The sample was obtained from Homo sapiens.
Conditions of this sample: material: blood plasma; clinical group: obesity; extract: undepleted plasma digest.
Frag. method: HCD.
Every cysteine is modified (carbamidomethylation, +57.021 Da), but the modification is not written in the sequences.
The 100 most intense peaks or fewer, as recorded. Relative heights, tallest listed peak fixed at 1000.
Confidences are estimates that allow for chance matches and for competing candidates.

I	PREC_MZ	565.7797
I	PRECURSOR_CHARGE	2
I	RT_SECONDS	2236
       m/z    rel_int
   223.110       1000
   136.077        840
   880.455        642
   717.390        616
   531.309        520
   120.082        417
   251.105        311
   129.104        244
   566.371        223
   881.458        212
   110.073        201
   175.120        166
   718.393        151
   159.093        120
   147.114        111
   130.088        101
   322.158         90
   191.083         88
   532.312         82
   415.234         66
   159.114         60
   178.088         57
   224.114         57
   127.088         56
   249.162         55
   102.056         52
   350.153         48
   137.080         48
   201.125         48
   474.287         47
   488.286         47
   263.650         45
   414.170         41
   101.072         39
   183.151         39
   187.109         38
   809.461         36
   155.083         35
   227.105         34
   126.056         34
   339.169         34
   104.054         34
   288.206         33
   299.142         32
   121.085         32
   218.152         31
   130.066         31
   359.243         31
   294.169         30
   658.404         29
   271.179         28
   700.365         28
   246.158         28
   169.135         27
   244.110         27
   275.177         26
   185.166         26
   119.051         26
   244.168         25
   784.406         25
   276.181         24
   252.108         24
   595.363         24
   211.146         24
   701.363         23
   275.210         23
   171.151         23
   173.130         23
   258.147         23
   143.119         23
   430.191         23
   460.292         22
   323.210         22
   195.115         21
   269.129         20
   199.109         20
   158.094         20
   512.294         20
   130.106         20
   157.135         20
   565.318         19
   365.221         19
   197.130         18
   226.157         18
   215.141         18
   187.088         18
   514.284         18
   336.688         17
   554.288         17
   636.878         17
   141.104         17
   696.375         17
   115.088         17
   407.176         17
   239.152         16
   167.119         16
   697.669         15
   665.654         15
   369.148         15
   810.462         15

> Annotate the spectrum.
136.077 [immonium Y] | 137.080 [immonium Y 13C] | 158.094 [y1-NH3] | 159.093 [immonium W] | 175.120 [y1] | 223.110 [a2] | 224.114 [a2 13C] | 244.110 [int(WG)] | 251.105 [b2] | 252.108 [b2 13C] | 271.179 [y2-NH3] | 288.206 [y2] | 322.158 [int(YW-CO)] | 350.153 [int(YW)] | 407.176 [int(YWG)] | 414.170 [b3] | 430.191 [int(WGW)] | 474.287 [y3] | 514.284 [y4-NH3] | 531.309 [y4] | 532.312 [y4 13C] | 700.365 [y5-NH3] | 701.363 [y5-NH3 13C] | 717.390 [y5] | 718.393 [y5 13C] | 880.455 [y6] | 881.458 [y6 13C]

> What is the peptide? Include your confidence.
1) SYYWGWIR [0.99]

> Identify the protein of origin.
Immunoglobulin heavy variable 4-39 (IGHV4-39, P01824), residues 59 to 66.

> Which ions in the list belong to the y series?
y1, y2, y3, y4, y5 and y6.

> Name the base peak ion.
Identity of m/z 223.110: a2 - the first 2 residues (SY), charge 1+, minus CO.